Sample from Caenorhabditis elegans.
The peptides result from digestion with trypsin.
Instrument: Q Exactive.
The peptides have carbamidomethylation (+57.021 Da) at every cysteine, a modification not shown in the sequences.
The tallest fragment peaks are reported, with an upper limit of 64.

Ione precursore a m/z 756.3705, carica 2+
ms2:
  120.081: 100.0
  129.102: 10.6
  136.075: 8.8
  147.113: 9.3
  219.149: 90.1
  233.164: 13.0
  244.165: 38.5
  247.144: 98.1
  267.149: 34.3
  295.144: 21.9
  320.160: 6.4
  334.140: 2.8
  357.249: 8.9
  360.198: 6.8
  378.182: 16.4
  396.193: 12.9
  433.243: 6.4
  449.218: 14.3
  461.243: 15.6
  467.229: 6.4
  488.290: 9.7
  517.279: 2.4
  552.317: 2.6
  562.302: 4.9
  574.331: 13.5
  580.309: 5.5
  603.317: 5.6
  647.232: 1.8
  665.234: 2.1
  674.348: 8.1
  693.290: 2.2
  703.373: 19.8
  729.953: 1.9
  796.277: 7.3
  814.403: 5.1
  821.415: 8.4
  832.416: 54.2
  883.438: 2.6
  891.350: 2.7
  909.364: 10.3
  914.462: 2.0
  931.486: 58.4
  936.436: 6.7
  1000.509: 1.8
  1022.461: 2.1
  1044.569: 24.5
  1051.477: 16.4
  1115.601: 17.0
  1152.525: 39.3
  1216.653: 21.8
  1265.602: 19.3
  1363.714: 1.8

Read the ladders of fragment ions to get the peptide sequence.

The neutral mass is 1510.726 Da for the 2+ precursor at m/z 756.3705.

y ions: C-terminus first, starting mass water plus a proton (19.018):
y1 147.113: +128.095 = K
y2 244.165: +97.052 = P
y3 357.249: +113.084 = L/I
y4 488.290: +131.041 = M
y5 603.317: +115.027 = D
y6 674.348: +71.031 = A
y7 821.415: +147.067 = F
y8 936.436: +115.021 = D
y9 1051.477: +115.041 = D
y10 1152.525: +101.048 = T
y11 1265.602: +113.077 = L/I
Interval from the last y ion to the full peptide (MH+): 246.13 = perhaps F + V (order unknown)

What the steps support is <gap 246.13>LTDDFADMLPK; they leave the rest open. Read L as L or I.

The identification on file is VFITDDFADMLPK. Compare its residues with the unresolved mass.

- VF: calculated 246.137, observed 246.13
Peptide mass: 1510.738 Da (calculated).

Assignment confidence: high
Peak assignments: 147.113 = y1; 244.165 = y2; 357.249 = y3; 488.290 = y4; 603.317 = y5; 674.348 = y6; 821.415 = y7; 936.436 = y8; 1051.477 = y9; 1152.525 = y10; 1265.602 = y11; 247.144 = b2; 129.102 = y1-H2O; 219.149 = a2; 334.140 = DFA internal; 120.081 = imm. F